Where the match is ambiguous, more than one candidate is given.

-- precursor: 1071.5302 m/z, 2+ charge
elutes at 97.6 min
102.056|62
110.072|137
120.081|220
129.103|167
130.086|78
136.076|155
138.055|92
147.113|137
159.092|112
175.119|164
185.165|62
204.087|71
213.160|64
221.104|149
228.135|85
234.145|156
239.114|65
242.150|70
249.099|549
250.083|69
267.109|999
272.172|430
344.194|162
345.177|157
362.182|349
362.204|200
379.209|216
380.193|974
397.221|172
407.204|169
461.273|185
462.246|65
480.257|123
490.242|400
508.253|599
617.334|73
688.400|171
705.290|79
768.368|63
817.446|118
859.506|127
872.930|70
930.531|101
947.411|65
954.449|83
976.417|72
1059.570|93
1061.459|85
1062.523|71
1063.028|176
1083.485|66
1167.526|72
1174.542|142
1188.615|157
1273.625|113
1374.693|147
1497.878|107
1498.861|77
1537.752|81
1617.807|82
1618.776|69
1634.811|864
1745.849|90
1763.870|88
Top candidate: EHLQPYWEELENLVQSK
How sure: 0.99
Calculated monoisotopic mass: 2141.0429 Da
Precursor error: +1.4 ppm
Cleavages seen: 14 of 16
Source protein: Glutamate--cysteine ligase regulatory subunit (GCLM, P48507)
Residues: 141-157
Species: Homo sapiens
Fragment assignments: [(102.056, "a1+"), (110.072, "imm(H)"), (129.103, "y1-H2O+"), (130.086, "y1-NH3+"), (136.076, "imm(Y)"), (147.113, "y1+"), (159.092, "imm(W)"), (185.165, "LV-CO internal"), (213.160, "LV internal"), (228.135, "NL internal"), (234.145, "y2+"), (239.114, "a2+"), (242.150, "LQ internal"), (249.099, "b2-H2O+"), (267.109, "b2+"), (344.194, "y3-H2O+"), (345.177, "y3-NH3+"), (362.182, "b3-H2O+"), (362.204, "y3+"), (379.209, "HLQ internal"), (380.193, "b3+"), (461.273, "y4+"), (480.257, "a4+"), (490.242, "b4-H2O+"), (508.253, "b4+"), (688.400, "y6+"), (705.290, "PYWEE internal"), (768.368, "b6+"), (817.446, "y7+"), (872.930, "y14-H2O++"), (930.531, "y8+"), (954.449, "b7+"), (1059.570, "y9+"), (1062.523, "precursor-H2O++"), (1063.028, "precursor-H2O++ 13C"), (1083.485, "b8+"), (1188.615, "y10+"), (1374.693, "y11+"), (1537.752, "y12+"), (1634.811, "y13+"), (1745.849, "y14-NH3+")]

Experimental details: Species of origin: Homo sapiens. For these spectra the fragmentation method was HCD.